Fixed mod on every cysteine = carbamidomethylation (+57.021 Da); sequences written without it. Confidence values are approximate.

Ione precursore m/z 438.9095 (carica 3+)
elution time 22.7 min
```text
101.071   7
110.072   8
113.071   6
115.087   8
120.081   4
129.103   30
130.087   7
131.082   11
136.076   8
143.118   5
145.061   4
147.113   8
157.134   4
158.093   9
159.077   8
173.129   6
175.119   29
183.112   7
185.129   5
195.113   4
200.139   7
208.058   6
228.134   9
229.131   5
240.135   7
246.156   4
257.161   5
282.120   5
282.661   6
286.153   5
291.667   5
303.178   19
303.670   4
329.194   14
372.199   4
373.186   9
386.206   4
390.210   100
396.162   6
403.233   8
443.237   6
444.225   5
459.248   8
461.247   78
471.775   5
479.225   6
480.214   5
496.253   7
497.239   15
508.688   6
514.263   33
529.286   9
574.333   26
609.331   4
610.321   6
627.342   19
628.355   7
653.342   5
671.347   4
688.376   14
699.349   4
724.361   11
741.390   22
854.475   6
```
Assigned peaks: 175.119 [y1+]; 246.156 [y2+]; 303.178 [y3+]; 390.210 [y4+]; 461.247 [y5+]; 574.333 [y6+]; 688.376 [y7+]; 257.161 [b2+]; 386.206 [b3+]; 514.263 [b4+]; 627.342 [b5+]; 741.390 [b6+]; 854.475 [b7+]; 158.093 [y1-NH3+]; 229.131 [y2-NH3+]; 286.153 [y3-NH3+]; 372.199 [y4-H2O+]; 373.186 [y4-NH3+]; 443.237 [y5-H2O+]; 444.225 [y5-NH3+]; 671.347 [y7-NH3+]; 240.135 [b2-NH3+]; 496.253 [b4-H2O+]; 497.239 [b4-NH3+]; 609.331 [b5-H2O+]; 610.321 [b5-NH3+]; 724.361 [b6-NH3+]; 131.082 [int AS-CO]; 145.061 [int SG]; 157.134 [int LA-CO]; 159.077 [int AS]; 185.129 [int LA]; 200.139 [int IN-CO]; 228.134 [int IN]; 101.071 [immonium Q]
Assignment: KQEQINLASGAR [99%]
Modifications: none
Formula: C54H95N19O19
Precursor error: +1.1 ppm
Intensity explained: 71%
Cleavages seen: 10 of 11
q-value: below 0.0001
Stretches of unproven order: K1-Q2

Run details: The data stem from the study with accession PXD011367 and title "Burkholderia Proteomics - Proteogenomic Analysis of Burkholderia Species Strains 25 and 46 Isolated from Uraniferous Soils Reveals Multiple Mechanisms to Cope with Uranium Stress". Species of origin: Burkholderia sp. H5.7(2011). Sample conditions: strain: SRS-46; genome: SAMN08567954; material: cells; treatment: untreated (no uranium); dose: 0 µM uranium; time: 1 day; medium: 4 M medium with 0.04% yeast extract. The digesting enzyme was trypsin. The experiment used Q Exactive as its mass spectrometer.